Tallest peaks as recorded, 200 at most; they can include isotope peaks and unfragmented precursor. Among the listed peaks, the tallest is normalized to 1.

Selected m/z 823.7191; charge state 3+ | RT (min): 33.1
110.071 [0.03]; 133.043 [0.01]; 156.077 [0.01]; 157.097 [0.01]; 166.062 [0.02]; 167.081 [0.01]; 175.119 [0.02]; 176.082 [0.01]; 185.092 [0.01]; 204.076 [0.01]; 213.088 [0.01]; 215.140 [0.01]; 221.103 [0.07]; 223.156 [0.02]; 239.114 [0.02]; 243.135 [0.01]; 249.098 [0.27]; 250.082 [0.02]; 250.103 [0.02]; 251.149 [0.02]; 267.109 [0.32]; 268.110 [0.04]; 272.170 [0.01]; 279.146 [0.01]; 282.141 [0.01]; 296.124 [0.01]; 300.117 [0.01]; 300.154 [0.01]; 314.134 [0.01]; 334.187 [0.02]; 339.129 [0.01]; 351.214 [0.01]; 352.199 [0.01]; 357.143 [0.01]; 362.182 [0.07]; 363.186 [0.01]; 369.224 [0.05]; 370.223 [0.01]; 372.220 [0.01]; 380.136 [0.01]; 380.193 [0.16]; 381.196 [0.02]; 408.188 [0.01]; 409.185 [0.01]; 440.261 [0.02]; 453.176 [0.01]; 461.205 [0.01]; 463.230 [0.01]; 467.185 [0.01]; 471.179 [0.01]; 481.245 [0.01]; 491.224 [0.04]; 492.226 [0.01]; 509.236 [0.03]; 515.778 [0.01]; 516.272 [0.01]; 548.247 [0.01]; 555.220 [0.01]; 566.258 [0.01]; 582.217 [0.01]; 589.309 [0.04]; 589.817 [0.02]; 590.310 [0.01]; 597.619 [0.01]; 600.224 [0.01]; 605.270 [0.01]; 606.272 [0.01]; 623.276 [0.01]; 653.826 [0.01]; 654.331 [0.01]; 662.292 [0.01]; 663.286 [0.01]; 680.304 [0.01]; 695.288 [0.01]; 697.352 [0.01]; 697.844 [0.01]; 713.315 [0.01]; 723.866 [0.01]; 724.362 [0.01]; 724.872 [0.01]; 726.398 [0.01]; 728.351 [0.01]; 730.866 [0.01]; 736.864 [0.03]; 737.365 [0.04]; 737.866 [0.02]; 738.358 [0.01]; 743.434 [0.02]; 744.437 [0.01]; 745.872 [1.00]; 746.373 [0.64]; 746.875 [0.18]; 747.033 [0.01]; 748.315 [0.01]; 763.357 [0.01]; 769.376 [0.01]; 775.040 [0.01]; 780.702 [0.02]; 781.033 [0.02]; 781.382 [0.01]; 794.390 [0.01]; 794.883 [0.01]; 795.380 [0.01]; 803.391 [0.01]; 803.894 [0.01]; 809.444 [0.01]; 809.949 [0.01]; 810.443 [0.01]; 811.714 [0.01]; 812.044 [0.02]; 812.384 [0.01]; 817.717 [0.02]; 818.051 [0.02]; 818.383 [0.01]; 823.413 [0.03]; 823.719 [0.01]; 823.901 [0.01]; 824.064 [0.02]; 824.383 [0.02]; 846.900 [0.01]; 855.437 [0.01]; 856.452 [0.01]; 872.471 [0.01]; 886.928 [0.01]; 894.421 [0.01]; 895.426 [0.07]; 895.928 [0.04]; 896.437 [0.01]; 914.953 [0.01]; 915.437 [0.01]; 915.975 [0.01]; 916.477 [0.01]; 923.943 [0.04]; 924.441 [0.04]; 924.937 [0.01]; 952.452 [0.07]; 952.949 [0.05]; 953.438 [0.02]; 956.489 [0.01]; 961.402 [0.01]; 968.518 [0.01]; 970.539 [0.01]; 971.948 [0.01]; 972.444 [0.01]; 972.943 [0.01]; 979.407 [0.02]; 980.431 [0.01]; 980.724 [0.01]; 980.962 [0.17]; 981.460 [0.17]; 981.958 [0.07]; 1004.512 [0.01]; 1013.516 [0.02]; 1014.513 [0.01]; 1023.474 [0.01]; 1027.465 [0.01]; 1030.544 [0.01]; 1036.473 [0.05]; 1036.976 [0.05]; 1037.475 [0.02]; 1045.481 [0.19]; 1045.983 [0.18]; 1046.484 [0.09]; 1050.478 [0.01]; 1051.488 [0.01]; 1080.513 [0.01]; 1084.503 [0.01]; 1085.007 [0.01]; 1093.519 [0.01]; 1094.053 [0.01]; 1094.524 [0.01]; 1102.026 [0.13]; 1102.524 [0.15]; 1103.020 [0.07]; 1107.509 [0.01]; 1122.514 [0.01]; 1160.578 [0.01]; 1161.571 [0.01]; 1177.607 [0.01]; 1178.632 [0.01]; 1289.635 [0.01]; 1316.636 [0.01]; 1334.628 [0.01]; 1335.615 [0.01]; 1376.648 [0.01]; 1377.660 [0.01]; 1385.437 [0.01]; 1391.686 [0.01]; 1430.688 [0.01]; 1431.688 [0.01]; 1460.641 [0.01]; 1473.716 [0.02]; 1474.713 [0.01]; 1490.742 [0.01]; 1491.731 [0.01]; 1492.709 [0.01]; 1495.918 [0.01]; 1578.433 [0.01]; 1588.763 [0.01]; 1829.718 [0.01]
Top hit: EHIEGGGPSDPSEFGTEFRAPPR
Confidence: high
Competing matches: nothing close
Molecular formula: C107H157N31O37
Theoretical neutral mass: 2468.1357 Da
Mass error: -0.1 ppm
Intensity explained: 87%
Bond coverage: 20 of 22
Order not fixed by the main ion series: G15-T16, F18-R19
What each peak is:
ion	m/z
imm. H	110.071
internal PS-CO	157.097
internal PS-H2O	167.081
y1	175.119
internal PS	185.092
internal DP	213.088
internal IE-CO	215.140
internal HI-CO	223.156
a2	239.114
internal IE	243.135
b2-H2O	249.098
b2-H2O M+1	250.103
internal HI	251.149
b2	267.109
b2 M+1	268.110
y2	272.170
internal PSE-H2O	296.124
internal PSD	300.117
internal IEG	300.154
internal PSE	314.134
y3-H2O	351.214
a3	352.199
internal GPSD	357.143
b3-H2O	362.182
b3-H2O M+1	363.186
y3	369.224
y6++	372.220
b3	380.193
b3 M+1	381.196
y4	440.261
internal PSEF	461.205
b4-H2O	491.224
b4-H2O M+1	492.226
b4	509.236
y9++	515.778
b5-H2O	548.247
b5	566.258
y10++	589.309
b6-H2O	605.270
b6-H2O M+1	606.272
b6	623.276
y11++	653.826
y11++ M+1	654.331
b7-H2O	662.292
b7	680.304
y12++	697.352
y6-NH3	726.398
y13-H2O++	736.864
y13-NH3++	737.365
y13-NH3++ M+1	737.866
y6	743.434
y6 M+1	744.437
y13++	745.872
y13++ M+1	746.373
y13++ M+2	746.875
y22+++	780.702
y22+++ M+1	781.033
y14++	803.391
y14++ M+1	803.894
p-H2O+++	817.717
p-H2O+++ M+1	818.051
p-H2O+++ M+2	818.383
p+++	823.719
y15++	846.900
y7	872.471
y16++	895.426
y16++ M+1	895.928
y16++ M+2	896.437
y17++	923.943
y17++ M+1	924.441
y17++ M+2	924.937
y18++	952.452
y18++ M+1	952.949
y8-NH3	956.489
b10-H2O	961.402
y19-H2O++	971.948
y19-H2O++ M+1	972.444
y19-H2O++ M+2	972.943
b10	979.407
y19++	980.962
y19++ M+1	981.460
y19++ M+2	981.958
y9-NH3	1013.516
y9-NH3 M+1	1014.513
y9	1030.544
y20-H2O++	1036.473
y20-H2O++ M+1	1036.976
y20-H2O++ M+2	1037.475
y20++	1045.481
y20++ M+1	1045.983
y20++ M+2	1046.484
y21-NH3++	1093.519
y21++	1102.026
y21++ M+1	1102.524
y21++ M+2	1103.020
y10-NH3	1160.578
y10	1177.607
y11-NH3	1289.635
y12-NH3	1376.648
y12-NH3 M+1	1377.660
y13-NH3	1473.716
y13-NH3 M+1	1474.713
y13	1490.742

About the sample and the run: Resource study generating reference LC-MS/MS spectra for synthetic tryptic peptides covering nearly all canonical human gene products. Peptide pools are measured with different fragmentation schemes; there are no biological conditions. Sample details: run type: standard. Fragmentation: HCD. The peptides are synthetic standards.